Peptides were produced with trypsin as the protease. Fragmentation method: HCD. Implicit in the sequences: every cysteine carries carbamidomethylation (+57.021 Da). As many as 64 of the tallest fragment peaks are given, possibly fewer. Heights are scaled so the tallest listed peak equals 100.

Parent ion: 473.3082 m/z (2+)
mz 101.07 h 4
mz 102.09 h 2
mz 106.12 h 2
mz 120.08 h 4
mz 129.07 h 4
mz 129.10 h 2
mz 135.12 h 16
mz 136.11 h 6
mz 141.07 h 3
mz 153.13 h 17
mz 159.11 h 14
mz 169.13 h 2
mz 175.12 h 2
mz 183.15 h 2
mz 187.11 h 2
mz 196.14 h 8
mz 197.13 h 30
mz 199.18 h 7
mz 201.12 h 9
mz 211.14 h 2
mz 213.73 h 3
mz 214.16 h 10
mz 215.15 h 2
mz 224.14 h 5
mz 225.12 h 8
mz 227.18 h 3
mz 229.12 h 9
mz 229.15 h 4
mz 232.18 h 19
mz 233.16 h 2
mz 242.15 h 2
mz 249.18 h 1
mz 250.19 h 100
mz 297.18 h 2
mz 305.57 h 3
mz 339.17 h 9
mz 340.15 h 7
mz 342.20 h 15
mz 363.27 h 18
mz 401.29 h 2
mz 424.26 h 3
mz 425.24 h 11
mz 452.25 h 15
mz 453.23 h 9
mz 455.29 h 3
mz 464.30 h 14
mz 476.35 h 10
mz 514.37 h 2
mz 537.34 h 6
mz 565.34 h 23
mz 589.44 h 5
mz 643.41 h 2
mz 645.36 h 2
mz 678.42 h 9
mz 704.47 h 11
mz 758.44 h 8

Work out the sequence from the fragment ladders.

Precursor neutral mass is 944.602 Da (m/z 473.3082, charge state 2+).

y ladder, starting at 19.018 for water plus a proton, read from the C-terminus:
y1 153.13: +134.11 = K(+6.02)
y2 250.19: +97.06 = P
y3 363.27: +113.08 = L/I
y4 476.35: +113.08 = L/I
y5 589.44: +113.09 = L/I
y6 704.47: +115.03 = D
Mass difference, last y ion to MH+: 241.14 = a mass that would fit L/I + Q

What the steps support is {241.14}DLLLPK[+6.0201]; they leave the rest open. I and L are not distinguished.

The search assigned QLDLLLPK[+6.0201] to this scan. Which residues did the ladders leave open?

Gap 241.14 -> QL (241.143)
Whole peptide: calculated 944.600 Da, measured 944.602.

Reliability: 0.99
Annotation: 101.07 = a1 | 135.12 = y1-H2O | 136.11 = y1-NH3 | 153.13 = y1 | 183.15 = LP-CO internal | 199.18 = LL-CO internal | 201.12 = LD-CO internal | 211.14 = LP internal | 214.16 = a2 | 224.14 = b2-H2O | 225.12 = b2-NH3 | 227.18 = LL internal | 229.12 = LD internal | 232.18 = y2-H2O | 233.16 = y2-NH3 | 242.15 = b2 | 250.19 = y2 | 339.17 = b3-H2O | 340.15 = b3-NH3 | 342.20 = LDL internal | 363.27 = y3 | 452.25 = b4-H2O | 453.23 = b4-NH3 | 455.29 = LDLL internal | 464.30 = precursor-H2O^2+ | 476.35 = y4 | 565.34 = b5-H2O | 589.44 = y5 | 678.42 = b6-H2O | 704.47 = y6